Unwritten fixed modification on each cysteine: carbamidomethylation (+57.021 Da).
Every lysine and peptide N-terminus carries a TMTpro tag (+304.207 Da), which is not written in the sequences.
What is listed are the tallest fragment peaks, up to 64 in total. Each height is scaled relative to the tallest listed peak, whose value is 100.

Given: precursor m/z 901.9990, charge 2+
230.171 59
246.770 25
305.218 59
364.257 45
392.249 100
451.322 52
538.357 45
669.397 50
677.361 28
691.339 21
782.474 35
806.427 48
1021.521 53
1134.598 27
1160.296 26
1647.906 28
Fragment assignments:
y1 +K: 451.322
y2 +S: 538.357
y3 +M: 669.397
y4 +L: 782.474
b1 +S: 392.249
b5: 806.427
b7 +SQ: 1021.521
b8 +L: 1134.598
a1: 364.257
whole tag: 305.218
Leading candidate: SPSTESQLMSK 0.99
Modified residues: only the fixed ones
Elemental formula: C64[13C]14H133N15[15N]4O26S
Precursor error: +5.2 ppm
Intensity explained: 73%
Bond coverage: 6 of 10
Organism: Mus musculus
Residues the ladder does not order: P2-E5, S6-Q7

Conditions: Organism of origin: Mus musculus. The sample: material: medial prefrontal cortex. Cleavage enzyme: trypsin. Instrument used: Orbitrap Fusion Lumos.